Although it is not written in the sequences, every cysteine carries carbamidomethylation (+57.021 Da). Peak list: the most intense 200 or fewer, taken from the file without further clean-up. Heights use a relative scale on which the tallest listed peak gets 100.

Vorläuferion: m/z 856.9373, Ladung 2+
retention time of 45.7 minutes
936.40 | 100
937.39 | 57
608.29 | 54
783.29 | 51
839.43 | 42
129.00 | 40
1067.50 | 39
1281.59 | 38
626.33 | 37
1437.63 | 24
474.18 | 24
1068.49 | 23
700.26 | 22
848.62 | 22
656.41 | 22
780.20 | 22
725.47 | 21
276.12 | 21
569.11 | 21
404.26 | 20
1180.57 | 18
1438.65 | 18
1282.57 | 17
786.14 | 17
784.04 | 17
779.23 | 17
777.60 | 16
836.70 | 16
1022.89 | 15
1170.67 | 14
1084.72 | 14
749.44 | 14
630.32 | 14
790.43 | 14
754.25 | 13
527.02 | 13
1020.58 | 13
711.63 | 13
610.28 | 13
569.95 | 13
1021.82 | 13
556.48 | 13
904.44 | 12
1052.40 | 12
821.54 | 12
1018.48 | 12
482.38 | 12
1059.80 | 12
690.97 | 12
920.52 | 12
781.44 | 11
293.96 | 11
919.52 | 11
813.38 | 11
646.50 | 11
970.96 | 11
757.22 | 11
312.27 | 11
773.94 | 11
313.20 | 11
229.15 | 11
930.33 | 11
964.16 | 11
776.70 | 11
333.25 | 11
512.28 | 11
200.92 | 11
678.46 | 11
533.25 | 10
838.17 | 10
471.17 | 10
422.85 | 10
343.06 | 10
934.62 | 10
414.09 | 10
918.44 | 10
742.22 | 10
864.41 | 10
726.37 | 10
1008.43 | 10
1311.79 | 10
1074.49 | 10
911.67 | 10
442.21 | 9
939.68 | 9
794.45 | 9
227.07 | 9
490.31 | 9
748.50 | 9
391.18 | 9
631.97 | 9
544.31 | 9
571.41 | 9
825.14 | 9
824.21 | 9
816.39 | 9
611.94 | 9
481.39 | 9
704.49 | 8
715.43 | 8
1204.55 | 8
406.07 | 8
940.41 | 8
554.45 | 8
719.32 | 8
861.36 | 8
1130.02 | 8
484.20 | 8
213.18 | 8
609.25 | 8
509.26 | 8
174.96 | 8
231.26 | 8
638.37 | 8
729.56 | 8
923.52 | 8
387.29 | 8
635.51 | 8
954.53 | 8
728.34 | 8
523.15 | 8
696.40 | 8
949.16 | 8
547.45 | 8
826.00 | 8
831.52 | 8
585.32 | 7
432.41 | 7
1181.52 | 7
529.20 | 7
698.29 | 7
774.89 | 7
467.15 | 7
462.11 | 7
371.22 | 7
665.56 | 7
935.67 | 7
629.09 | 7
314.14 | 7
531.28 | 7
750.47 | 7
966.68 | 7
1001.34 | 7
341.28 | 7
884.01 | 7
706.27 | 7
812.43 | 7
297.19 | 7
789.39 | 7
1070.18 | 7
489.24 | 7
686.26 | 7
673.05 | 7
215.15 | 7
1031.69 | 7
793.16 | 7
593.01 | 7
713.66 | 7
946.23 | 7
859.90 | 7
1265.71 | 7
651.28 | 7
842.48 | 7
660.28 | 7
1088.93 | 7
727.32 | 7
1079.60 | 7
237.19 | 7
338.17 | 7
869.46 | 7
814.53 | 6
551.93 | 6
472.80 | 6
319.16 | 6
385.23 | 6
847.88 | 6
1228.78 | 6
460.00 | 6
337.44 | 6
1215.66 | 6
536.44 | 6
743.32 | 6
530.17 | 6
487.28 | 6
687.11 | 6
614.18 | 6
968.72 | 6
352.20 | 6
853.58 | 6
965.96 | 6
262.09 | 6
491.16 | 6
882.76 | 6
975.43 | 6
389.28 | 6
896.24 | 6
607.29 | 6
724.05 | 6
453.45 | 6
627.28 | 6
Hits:
1. FKGVTLMPNVGYGSDK - very strong, 99%
Elemental formula: C77H121N19O23S
Monoisotopic mass: 1711.8603 Da
Backbone bonds with an ion: 13 of 15
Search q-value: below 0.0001
Residues whose order the peaks leave open: G13-S14, D15-K16
Peak identities:
mz,ion
129.00,y1-H2O+
262.09,y2+
276.12,b2+
333.25,b3+
404.26,a4+
406.07,y4+
533.25,b5+
569.11,y5+
608.29,y6-H2O+
626.33,y6+
627.28,y6+ isotope
646.50,b6+
690.97,y13++
719.32,y14++
725.47,y7+
726.37,y7+ isotope
749.44,a7+
783.29,y15++
839.43,y8+
918.44,y9-H2O+
936.40,y9+
937.39,y9+ isotope
1067.50,y10+
1068.49,y10+ isotope
1180.57,y11+
1181.52,y11+ isotope
1281.59,y12+
1282.57,y12+ isotope
1437.63,y14+
1438.65,y14+ isotope

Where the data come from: Source organism: Arabidopsis thaliana. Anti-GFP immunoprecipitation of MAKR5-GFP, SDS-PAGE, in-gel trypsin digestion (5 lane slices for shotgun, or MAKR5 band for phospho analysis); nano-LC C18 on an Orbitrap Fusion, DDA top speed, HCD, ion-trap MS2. Conditions of this sample: treatment: CLE45 peptide; material: roots; dose: 20 nM; time: 3 h treatment; extract: anti-GFP immunoprecipitate, gel lane 15-250 kDa. Digestion of the proteins employed trypsin. The mass spectrometer used for acquisition was Orbitrap Fusion. Low-resolution MS/MS; allow 0.5 m/z on fragment masses.